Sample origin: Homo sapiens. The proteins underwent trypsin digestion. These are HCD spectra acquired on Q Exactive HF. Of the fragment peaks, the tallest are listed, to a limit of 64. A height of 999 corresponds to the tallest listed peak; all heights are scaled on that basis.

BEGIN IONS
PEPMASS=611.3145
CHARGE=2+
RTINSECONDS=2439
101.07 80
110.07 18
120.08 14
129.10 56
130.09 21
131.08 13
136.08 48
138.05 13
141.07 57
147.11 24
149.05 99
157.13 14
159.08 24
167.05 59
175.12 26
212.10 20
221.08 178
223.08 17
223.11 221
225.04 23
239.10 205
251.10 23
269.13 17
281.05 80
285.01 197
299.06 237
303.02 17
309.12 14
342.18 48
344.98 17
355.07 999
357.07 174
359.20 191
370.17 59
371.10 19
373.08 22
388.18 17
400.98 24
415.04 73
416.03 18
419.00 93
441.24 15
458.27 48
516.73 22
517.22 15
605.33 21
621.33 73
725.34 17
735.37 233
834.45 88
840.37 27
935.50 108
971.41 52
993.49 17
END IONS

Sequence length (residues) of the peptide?
The peptide is 11 residues long.

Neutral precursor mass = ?
1220.614 Da, which is the difference m/z − 1.00728 multiplied by 2.

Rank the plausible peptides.
#1 GTQTVNYVPSR | secure

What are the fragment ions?
101.07 (immonium Q), 131.08 (a2+), 136.08 (immonium Y), 141.07 (b2-H2O+), 159.08 (b2+), 175.12 (y1+), 269.13 (b3-H2O+), 342.18 (y3-NH3+), 359.20 (y3+), 370.17 (b4-H2O+), 388.18 (b4+), 441.24 (y4-NH3+), 458.27 (y4+), 621.33 (y5+), 735.37 (y6+), 834.45 (y7+), 935.50 (y8+)